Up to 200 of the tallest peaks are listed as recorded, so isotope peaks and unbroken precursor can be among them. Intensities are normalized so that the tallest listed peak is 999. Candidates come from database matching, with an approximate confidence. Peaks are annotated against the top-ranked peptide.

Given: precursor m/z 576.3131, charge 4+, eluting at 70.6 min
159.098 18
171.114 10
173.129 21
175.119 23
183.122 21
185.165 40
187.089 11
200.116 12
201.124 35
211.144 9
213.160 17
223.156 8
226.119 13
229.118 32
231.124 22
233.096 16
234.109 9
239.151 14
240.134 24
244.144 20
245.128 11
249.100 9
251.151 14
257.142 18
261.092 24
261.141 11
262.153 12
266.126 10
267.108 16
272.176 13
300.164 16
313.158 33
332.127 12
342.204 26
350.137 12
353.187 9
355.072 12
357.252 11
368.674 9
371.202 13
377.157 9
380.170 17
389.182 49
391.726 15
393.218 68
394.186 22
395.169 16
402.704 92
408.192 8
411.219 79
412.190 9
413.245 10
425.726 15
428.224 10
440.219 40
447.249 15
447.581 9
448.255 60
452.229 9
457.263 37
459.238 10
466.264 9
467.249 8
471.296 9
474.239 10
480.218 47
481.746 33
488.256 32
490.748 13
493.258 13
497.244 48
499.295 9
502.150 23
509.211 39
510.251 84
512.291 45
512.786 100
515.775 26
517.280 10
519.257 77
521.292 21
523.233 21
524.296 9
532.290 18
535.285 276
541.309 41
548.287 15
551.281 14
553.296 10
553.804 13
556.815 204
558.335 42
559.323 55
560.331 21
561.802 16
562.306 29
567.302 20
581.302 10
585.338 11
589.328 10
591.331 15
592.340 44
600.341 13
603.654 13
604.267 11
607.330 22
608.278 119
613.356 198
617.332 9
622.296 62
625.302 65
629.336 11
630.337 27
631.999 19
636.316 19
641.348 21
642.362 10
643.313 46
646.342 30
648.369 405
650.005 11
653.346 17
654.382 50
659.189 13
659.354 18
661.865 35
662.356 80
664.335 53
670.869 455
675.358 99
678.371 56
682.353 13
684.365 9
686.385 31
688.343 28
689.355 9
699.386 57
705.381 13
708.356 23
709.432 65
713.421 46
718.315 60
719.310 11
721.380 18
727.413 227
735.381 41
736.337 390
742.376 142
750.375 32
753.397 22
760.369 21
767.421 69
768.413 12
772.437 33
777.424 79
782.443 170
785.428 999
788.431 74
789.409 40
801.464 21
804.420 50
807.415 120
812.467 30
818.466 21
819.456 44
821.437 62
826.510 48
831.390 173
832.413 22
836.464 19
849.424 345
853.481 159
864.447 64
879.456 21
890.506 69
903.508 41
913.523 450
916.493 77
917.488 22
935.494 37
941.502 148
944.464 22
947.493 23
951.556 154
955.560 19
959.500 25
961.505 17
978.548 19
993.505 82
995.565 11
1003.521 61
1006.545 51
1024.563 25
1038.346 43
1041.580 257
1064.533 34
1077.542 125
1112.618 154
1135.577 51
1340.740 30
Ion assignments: int. LS-CO 173.129, y1+ 175.119, int. LS 201.124, int. HL-CO 223.156, int. VE 229.118, y2-H2O+ 244.144, y2-NH3+ 245.128, int. EH-H2O 249.100, int. HL 251.151, y2+ 262.153, int. HQ 266.126, int. EH 267.108, int. LLD 342.204, b7++ 368.674, int. EHQ-H2O 377.157, y7++ 393.218, int. HQQ 394.186, int. EHQ 395.169, y4+ 448.255, a5+ 452.229, y8++ 457.263, b5+ 480.218, y9-H2O++ 512.291, y9-NH3++ 512.786, y5-H2O+ 517.280, y9++ 521.292, y5+ 535.285, y10++ 556.815, b6+ 608.278, y11++ 613.356, y6+ 648.369, y12-H2O++ 661.865, y12-NH3++ 662.356, y12++ 670.869, b7-NH3+ 719.310, y13++ 727.413, b7+ 736.337, y7-H2O+ 767.421, y7+ 785.428, b8+ 849.424, y16-NH3++ 903.508, y8+ 913.523, y9-NH3+ 1024.563, y9+ 1041.580, b10+ 1077.542, y10+ 1112.618, y12+ 1340.740
Peptide: GGVEHQQLLDLAQKHLSSVSR
Posterior probability: 99%
Precursor mass error: +1.9 ppm | Backbone bonds with an ion: 15 of 20 | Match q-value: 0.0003 | Protein: Cytochrome b-c1 complex subunit 1, mitochondrial (Uqcrc1, Q9CZ13) | Location: 235-255 | Residues the ladder does not order: G1-H5, S18-V19

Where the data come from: The sample was obtained from Mus musculus. Sample conditions: strain: CBB6F1; material: mandible (dentary); genotype: wild type; treatment: post-mortem at 21 °C; time: 24 h post-mortem. The protease here was trypsin. Instrument of acquisition: Q Exactive.